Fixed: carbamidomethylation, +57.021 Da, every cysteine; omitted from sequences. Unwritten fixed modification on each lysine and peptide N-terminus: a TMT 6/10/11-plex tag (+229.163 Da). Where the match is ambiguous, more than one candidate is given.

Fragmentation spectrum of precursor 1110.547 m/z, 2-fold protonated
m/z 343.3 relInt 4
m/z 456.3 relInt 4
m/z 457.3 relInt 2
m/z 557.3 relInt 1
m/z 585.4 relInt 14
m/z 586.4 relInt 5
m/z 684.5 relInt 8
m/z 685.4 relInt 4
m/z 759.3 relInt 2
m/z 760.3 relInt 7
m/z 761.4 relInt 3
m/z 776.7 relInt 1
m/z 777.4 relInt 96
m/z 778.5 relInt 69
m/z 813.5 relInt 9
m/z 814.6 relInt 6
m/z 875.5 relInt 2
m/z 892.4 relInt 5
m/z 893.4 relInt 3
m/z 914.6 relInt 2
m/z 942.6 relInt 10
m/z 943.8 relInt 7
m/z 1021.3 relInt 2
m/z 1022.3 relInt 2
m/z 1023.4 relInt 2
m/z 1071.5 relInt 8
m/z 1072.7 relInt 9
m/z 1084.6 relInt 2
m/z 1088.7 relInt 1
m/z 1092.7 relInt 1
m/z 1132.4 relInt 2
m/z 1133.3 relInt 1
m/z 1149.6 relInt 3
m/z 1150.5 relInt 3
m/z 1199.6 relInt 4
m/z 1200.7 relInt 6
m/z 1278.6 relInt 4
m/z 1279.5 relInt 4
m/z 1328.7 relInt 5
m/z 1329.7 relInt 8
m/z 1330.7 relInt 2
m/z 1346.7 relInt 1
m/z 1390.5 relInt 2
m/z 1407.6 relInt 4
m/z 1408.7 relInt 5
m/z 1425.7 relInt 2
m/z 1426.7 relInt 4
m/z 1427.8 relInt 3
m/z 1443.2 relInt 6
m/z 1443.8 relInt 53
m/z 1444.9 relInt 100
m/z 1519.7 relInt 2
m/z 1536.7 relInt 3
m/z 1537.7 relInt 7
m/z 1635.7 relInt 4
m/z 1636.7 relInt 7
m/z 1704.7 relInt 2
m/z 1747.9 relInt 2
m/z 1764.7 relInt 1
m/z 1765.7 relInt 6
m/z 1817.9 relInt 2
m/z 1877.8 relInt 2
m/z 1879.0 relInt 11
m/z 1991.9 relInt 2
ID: IIEVEEEQEDPYLNDR - firm, 99%
Chemical formula: C93[13C]4H151N22[15N]O36; Calculated mass: 2219.0797 Da; Intensity explained: 49%; Cleavages seen: 10 of 15; Taxon: Homo sapiens; Observed mass: 2219.079 Da
Fragment matches: 343.3 (b1+) | 456.3 (b2+) | 557.3 (a3+) | 585.4 (b3+) | 586.4 (b3+ iso1) | 684.5 (b4+) | 685.4 (b4+ iso1) | 760.3 (y6-NH3+) | 761.4 (y6-NH3+ iso1) | 777.4 (y6+) | 813.5 (b5+) | 892.4 (y7+) | 893.4 (y7+ iso1) | 942.6 (b6+) | 1071.5 (b7+) | 1149.6 (y9+) | 1150.5 (y9+ iso1) | 1199.6 (b8+) | 1278.6 (y10+) | 1328.7 (b9+) | 1390.5 (y11-NH3+) | 1407.6 (y11+) | 1425.7 (b10-H2O+) | 1426.7 (b10-NH3+) | 1427.8 (b10-NH3+ iso1) | 1443.8 (b10+) | 1536.7 (y12+) | 1635.7 (y13+) | 1747.9 (y14-NH3+) | 1877.8 (y15+)

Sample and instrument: organism=Homo sapiens. Recorded for this sample: material: bronchoalveolar lavage fluid supernatant; mixed groups: active TB pretreatment and end of treatment in one TMT set; extract: albumin and IgG depleted, C18 StageTip fractionated peptides; fraction: fraction 2. The protein sample was treated with trypsin for digestion. The fragmentation method was CID, and the measurements were made on Orbitrap Fusion Lumos. MS2 resolution: low (0.5 m/z tolerance).